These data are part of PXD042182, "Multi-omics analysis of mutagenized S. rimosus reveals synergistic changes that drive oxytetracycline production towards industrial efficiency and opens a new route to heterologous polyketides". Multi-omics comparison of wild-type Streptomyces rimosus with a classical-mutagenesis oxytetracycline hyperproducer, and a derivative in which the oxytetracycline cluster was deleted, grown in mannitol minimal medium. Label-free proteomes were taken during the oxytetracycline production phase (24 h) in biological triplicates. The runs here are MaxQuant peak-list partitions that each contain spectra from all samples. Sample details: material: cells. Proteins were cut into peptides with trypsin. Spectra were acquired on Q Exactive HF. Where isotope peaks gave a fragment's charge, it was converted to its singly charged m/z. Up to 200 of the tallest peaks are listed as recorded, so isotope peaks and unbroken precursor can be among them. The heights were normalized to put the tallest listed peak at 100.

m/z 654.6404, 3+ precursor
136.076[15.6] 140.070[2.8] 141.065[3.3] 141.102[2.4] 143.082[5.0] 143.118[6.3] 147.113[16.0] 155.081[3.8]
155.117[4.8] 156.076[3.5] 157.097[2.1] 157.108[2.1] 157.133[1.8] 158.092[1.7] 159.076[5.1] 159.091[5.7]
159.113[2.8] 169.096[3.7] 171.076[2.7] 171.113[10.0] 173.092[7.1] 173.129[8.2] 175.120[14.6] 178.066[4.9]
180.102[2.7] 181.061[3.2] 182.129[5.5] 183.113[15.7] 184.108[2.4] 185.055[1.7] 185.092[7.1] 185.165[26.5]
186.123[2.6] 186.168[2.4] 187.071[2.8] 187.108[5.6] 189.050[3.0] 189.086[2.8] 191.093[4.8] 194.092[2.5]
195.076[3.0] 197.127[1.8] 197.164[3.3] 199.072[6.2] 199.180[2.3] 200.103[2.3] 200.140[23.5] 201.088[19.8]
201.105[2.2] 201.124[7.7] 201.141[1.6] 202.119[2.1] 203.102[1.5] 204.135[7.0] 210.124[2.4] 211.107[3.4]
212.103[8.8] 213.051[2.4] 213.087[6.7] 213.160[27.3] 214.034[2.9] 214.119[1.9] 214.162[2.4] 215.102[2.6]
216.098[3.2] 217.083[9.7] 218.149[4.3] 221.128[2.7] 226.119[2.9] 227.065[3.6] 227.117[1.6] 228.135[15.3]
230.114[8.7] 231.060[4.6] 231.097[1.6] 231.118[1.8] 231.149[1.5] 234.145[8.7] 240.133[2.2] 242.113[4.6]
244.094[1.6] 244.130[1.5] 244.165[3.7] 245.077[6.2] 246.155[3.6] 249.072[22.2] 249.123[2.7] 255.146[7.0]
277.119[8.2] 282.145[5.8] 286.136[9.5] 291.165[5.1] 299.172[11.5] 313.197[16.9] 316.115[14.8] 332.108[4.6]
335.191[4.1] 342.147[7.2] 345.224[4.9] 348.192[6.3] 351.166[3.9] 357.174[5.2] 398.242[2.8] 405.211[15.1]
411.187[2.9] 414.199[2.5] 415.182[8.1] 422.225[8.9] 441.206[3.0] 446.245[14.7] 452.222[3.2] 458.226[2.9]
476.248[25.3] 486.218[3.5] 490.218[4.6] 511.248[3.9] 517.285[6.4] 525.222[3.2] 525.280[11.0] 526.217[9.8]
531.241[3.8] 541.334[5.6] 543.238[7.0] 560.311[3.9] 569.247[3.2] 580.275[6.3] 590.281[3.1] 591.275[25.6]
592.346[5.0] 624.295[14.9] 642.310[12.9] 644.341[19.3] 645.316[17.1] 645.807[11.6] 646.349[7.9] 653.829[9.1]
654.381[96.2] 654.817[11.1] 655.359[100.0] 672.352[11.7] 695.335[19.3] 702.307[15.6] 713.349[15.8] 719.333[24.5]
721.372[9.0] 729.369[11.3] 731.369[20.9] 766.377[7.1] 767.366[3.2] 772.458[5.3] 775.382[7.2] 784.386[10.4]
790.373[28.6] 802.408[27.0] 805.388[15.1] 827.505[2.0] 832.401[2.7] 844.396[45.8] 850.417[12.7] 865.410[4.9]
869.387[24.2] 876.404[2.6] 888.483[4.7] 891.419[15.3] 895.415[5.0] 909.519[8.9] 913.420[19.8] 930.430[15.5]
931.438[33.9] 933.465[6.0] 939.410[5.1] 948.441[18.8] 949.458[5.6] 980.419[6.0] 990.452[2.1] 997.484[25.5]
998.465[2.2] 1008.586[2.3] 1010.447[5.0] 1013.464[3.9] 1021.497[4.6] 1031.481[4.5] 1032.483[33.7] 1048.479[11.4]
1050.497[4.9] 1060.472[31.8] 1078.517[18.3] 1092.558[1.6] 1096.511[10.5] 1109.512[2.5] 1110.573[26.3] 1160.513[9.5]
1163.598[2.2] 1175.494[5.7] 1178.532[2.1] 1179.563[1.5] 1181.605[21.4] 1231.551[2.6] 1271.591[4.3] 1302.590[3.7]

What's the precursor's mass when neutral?
Subtract 1.00728 from the m/z and multiply the result by 3: 1960.899 Da.

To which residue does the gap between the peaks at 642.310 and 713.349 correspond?
Gap 71.039: alanine (A), residue mass 71.037.

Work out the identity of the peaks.
147.11 = y1 +K, 204.14 = y2 +G, 291.17 = y3 +S, 348.19 = y4 +G, 405.21 = y5 +G, 476.25 = y6 +A, 591.28 = y7 +D, 719.33 = y8 +Q, 790.37 = y9 +A, 891.42 = y10 +T, 948.44 = y11 +G, 1178.53 = y13 +ET, 228.14 = b2 +QV, 299.17 = b3 +A, 543.24 = b5 +ED, 642.31 = b6 +V, 713.35 = b7 +A, 784.39 = b8 +A, 913.42 = b9 +E, 186.12 = y2-H2O, 187.11 = y2-NH3, 230.11 = y6-NH3++, 702.31 = y8-NH3, 351.17 = y8-H2O++, 930.43 = y11-H2O, 1031.48 = y12-H2O, 1160.51 = y13-H2O, 1231.55 = y14-H2O, 1302.59 = y15-H2O, 210.12 = b2-H2O, 211.11 = b2-NH3, 282.15 = b3-NH3, 411.19 = b4-NH3, 526.22 = b5-NH3, 624.30 = b6-H2O, 695.34 = b7-H2O, 766.38 = b8-H2O, 767.37 = b8-NH3, 895.42 = b9-H2O, 200.14 = a2, 244.09 = DAG internal, 316.12 = AED internal, 415.18 = VAED internal

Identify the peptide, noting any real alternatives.
QVAEDVAAETGTAQDAGGSGK [99%]

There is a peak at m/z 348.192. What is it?
m/z 348.192 represents y4, namely the last 4 residues (GSGK), charge 1+.

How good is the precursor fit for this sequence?
The error is +1.0 ppm relative to the theoretical m/z of 654.6397.

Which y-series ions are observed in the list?
y1, y2, y3, y4, y5, y6, y7, y8, y9, y10, y11 and y13.

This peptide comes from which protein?
DNA ligase-like protein (SRIMR7_08175, A0ABY3YWB2), residues 196 to 216.